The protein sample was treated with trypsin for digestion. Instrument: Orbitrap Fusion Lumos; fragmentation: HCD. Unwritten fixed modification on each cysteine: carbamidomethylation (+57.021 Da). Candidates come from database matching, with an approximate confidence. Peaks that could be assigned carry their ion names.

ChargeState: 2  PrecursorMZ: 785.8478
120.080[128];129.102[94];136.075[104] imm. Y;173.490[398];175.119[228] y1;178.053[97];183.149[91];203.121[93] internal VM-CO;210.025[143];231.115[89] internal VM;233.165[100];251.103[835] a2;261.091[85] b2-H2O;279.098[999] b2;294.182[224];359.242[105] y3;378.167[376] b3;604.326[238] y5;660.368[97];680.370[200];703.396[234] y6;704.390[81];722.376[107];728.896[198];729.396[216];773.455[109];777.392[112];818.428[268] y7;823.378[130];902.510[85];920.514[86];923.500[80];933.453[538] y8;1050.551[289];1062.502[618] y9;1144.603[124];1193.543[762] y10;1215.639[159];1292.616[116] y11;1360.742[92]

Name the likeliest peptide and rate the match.
#1 DYVMEDDVNMAIR: near certain, 99%

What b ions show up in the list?
b2 and b3.

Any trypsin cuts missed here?
None.

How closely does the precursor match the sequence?
The calculated m/z equals 785.8474; accordingly, the error equals +0.5 ppm.